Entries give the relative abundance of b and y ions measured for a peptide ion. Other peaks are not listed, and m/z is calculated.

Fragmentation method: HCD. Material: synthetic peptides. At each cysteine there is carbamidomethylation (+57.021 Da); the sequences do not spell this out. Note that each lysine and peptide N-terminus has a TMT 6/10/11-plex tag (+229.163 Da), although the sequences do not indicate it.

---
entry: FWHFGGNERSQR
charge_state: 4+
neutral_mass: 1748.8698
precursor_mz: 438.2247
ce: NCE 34
moz: [175.119, 273.659, 303.178, 338.180, 350.692, 377.239, 390.210, 396.527, 423.712, 452.223, 481.248, 525.757, 538.269, 546.311, 563.318, 594.287, 687.327, 700.377]
relInt: [11, 7, 2, 2, 12, 21, 7, 9, 5, 71, 2, 100, 2, 1, 14, 9, 1, 6]
ann: ["y1", "y4++", "y2", "y5++", "b3++", "b1", "y3", "y10+++", "y7++", "y8++", "b6++", "y9++", "b7++", "y4", "b2", "y10++", "y11++", "b3"]

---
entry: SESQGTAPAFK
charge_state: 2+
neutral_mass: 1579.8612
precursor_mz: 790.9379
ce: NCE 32
moz: [317.202, 376.276, 446.245, 523.344, 533.277, 594.381, 661.335, 691.434, 718.357, 762.471, 819.405, 863.519, 890.442, 920.540, 987.494, 1048.599, 1058.532, 1135.631, 1205.600, 1264.673]
relInt: [14, 38, 29, 23, 16, 5, 23, 100, 13, 27, 36, 11, 64, 27, 3, 8, 14, 17, 13, 7]
ann: ["b1", "y1", "b2", "y2", "b3", "y3", "b4", "y4", "b5", "y5", "b6", "y6", "b7", "y7", "b8", "y8", "b9", "y9", "b10", "y10"]

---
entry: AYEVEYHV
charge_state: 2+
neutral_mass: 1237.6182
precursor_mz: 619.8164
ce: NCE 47
moz: [255.145, 301.207, 418.208, 464.271, 593.313, 692.382, 821.424]
relInt: [28, 37, 1, 31, 100, 31, 18]
ann: ["y2", "b1", "y3", "b2", "b3", "b4", "b5"]